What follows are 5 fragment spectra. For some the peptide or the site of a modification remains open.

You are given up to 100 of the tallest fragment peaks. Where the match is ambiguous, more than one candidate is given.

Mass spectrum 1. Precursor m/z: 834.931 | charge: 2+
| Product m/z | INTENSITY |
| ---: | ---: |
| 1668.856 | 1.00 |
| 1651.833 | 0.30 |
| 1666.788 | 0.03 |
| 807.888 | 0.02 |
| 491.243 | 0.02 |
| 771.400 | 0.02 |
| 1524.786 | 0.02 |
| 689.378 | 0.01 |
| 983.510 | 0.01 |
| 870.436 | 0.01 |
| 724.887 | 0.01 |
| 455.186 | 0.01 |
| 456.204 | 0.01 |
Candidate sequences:
1. QSQQK(hib)LEHLTENK	0.40
2. anything else	0.60
Measured neutral mass: 1667.847 Da
Ion assignments:
455.186 → b4-NH3
491.243 → y4
870.436 → y7
983.510 → y8
1668.856 → precursor

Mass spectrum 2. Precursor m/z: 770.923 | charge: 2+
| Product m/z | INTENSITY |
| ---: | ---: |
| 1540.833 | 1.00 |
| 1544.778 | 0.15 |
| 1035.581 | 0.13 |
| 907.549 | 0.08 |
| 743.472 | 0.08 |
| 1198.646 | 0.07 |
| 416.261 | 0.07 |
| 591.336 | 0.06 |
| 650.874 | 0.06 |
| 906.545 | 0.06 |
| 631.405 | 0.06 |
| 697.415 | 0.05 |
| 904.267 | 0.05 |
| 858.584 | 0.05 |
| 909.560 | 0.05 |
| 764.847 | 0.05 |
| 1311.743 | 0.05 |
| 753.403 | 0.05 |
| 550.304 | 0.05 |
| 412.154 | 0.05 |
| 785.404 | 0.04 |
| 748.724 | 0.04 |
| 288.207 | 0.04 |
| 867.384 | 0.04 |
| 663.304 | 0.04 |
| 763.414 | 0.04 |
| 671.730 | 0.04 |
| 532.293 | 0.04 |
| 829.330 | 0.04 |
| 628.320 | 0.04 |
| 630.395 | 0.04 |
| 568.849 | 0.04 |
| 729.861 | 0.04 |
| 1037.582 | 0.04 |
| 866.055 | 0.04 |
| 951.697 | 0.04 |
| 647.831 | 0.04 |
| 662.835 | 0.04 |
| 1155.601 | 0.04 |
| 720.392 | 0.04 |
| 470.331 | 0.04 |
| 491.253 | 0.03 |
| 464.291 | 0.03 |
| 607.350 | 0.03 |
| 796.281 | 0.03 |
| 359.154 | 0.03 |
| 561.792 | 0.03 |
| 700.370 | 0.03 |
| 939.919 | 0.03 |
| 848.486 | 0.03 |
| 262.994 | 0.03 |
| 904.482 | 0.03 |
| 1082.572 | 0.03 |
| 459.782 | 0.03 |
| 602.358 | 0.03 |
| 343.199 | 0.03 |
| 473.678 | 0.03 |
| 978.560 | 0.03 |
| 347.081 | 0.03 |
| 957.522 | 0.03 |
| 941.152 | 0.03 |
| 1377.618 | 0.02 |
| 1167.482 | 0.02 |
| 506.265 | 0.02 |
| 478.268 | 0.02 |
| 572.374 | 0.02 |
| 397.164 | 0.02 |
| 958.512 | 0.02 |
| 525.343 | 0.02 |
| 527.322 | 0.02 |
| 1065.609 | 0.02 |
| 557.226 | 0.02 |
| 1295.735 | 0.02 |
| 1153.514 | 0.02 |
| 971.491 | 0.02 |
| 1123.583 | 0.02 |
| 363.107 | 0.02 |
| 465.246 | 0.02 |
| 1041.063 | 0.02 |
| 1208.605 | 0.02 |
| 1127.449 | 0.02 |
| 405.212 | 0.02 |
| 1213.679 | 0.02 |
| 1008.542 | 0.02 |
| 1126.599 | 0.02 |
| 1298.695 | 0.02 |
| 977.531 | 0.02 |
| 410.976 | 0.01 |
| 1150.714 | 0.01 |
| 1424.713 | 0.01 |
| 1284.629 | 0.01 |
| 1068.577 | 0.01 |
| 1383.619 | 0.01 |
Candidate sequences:
1. TQLYEYLK(hib)QLR	0.40
2. anything else	0.60
Measured neutral mass: 1539.831 Da
Ion assignments:
288.207 → y2
343.199 → b3
416.261 → y3
478.268 → a4
506.265 → b4
630.395 → y4
720.392 → y10^2
743.472 → y5
906.545 → y6
1035.581 → y7
1198.646 → y8
1311.743 → y9
1540.833 → precursor

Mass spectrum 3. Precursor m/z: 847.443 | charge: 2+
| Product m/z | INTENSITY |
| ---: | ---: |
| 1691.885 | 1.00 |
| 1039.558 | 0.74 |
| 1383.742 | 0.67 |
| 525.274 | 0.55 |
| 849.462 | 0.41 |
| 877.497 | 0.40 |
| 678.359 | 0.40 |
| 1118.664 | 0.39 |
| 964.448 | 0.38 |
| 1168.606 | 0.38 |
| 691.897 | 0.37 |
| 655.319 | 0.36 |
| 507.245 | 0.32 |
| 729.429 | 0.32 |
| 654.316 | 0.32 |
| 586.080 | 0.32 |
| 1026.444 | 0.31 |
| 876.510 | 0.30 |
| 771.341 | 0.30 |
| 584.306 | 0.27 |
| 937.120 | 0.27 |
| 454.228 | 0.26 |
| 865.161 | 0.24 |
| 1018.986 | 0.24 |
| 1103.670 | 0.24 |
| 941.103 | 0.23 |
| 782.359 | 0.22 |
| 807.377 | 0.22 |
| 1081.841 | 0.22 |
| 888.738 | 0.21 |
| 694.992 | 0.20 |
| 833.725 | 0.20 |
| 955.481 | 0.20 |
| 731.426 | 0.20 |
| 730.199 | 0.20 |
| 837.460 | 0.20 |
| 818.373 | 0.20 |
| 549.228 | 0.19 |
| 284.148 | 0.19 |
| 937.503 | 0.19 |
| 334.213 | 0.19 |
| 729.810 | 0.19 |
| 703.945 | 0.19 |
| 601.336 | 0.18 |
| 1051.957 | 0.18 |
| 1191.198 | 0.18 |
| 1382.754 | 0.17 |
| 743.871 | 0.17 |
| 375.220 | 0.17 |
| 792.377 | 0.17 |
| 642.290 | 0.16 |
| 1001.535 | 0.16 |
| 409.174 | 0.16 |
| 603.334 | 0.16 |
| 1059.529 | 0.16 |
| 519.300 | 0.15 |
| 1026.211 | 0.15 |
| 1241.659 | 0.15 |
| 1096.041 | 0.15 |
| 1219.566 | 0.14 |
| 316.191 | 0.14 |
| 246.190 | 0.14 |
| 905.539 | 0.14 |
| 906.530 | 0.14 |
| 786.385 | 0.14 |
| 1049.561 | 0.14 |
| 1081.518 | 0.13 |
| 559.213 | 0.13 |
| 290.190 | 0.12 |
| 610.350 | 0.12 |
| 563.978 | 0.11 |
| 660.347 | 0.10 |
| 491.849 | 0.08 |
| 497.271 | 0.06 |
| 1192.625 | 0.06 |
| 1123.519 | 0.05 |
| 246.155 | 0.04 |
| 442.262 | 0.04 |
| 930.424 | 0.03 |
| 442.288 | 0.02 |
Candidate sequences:
1. YFK(hib)EYFPIC(cam)LVK isolated at M+1	0.90
Formula: C84H121N15O20S | Monoisotopic mass: 1691.8633 Da | Measured neutral mass: 1692.871 Da (M+1 peak) | Stretches of unproven order: Y1-F2, P7-I8, C9-K12
Ion assignments:
497.271 → a3
519.300 → y4
525.274 → b3
654.316 → b4
655.319 → b4 13C
729.429 → y6
876.510 → y7
964.448 → b6
1039.558 → y8
1168.606 → y9
1382.754 → y10

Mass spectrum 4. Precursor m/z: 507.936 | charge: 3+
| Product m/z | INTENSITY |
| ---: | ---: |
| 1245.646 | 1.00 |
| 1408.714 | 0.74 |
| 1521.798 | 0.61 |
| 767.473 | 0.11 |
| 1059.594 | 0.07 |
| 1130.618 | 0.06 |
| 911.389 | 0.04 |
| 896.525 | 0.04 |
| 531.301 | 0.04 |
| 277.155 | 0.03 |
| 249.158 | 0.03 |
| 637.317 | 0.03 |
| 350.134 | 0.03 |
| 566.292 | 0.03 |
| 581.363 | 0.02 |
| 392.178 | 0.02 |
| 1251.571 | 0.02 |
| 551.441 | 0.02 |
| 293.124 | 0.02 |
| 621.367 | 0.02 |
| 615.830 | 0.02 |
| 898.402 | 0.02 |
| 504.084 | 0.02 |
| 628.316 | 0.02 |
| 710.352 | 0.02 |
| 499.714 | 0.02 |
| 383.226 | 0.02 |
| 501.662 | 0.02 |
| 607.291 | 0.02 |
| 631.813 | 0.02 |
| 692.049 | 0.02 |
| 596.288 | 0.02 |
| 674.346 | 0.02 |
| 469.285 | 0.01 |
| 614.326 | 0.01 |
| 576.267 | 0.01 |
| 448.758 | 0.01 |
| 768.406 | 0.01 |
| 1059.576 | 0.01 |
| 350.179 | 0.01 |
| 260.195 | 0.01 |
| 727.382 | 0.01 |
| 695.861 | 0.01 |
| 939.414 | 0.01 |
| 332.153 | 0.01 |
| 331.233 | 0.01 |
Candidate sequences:
1. LYDAYELK(cm)HALK	0.70
2. anything else	0.30
Measured neutral mass: 1520.786 Da
Ion assignments:
249.158 → a2
260.195 → y2
277.155 → b2
331.233 → y3
350.134 → internal YDA
392.178 → b3
448.758 → y7^2
566.292 → internal ELK(cm)H
596.288 → b9^2
614.326 → y10-H2O^2
631.813 → b10^2
695.861 → y11-H2O^2
767.473 → y6
896.525 → y7
1059.576 → y8
1130.618 → y9
1245.646 → y10
1408.714 → y11
1521.798 → precursor

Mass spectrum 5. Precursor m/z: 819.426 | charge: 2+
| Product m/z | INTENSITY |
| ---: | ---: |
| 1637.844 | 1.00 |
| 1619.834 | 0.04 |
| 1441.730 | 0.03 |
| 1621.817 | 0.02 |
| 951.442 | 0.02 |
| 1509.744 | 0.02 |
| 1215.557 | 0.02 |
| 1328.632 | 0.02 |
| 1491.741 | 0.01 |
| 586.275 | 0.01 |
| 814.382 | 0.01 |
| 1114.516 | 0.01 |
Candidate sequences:
1. PVILTYHDIGMNHK	0.90
Formula: C74H116N20O20S | Monoisotopic mass: 1636.8395 Da | Measured neutral mass: 1636.837 Da | Stretches of unproven order: P1-V2, D8-I9, G10-H13
Ion assignments:
586.275 → y5
814.382 → y7
951.442 → y8
1114.516 → y9
1215.557 → y10
1328.632 → y11
1441.730 → y12
1491.741 → b13
1637.844 → precursor

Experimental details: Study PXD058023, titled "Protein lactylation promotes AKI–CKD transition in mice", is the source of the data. Material from Mus musculus was analysed. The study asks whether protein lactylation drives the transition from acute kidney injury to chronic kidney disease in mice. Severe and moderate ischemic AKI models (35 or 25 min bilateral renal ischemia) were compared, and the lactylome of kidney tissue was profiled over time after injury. Enzymatic digestion was performed using trypsin. Measurements were performed with timsTOF Pro as the instrument. Note that fragments of known charge are reported as if singly charged.